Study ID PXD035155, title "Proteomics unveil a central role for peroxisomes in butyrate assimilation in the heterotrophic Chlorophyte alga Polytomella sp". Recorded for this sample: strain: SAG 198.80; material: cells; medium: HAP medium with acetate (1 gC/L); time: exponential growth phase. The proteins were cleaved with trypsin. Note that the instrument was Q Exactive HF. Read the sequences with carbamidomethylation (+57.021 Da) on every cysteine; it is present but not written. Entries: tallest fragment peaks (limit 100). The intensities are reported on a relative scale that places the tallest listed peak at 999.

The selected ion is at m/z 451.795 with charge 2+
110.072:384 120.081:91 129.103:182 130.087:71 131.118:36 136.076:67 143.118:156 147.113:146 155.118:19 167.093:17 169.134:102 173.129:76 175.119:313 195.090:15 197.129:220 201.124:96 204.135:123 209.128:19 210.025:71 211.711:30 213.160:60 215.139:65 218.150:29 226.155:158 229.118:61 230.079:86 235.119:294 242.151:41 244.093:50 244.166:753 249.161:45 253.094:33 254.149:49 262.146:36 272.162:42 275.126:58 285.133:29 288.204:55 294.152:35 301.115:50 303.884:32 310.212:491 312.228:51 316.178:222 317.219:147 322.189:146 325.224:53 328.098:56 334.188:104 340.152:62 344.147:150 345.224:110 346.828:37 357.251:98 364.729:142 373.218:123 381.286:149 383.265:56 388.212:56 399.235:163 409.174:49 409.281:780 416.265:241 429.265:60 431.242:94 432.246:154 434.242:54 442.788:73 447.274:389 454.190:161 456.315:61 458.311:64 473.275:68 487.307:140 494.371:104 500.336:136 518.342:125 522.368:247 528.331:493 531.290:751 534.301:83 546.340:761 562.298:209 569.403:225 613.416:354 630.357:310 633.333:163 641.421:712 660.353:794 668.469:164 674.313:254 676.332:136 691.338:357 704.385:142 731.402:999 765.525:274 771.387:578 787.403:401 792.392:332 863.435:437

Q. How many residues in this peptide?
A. 8 amino acid residues.

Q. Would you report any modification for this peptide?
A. The answer is no.

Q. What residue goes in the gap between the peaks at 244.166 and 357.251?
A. The residue mass of leucine or isoleucine (L/I) is 113.084, which matches the gap of 113.085.

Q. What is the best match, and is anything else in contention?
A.
  HPVIVLPK	99%

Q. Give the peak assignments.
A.
409.281	int PVIV
546.340	b5
244.166	y2
641.421	b6-H2O
528.331	b5-H2O
310.212	int PVI
447.274	b4
110.072	H immonium
235.119	b2
765.525	y7
522.368	int PVIVL
569.403	y5
316.178	b3-H2O
129.103	y1-H2O
668.469	y6
226.155	y2-H2O
147.113	y1
518.342	a5
334.188	b3
357.251	y3
442.788	p-H2O 2+
130.087	y1-NH3
456.315	y4
429.265	b4-H2O
383.265	y7 2+
312.228	int VIV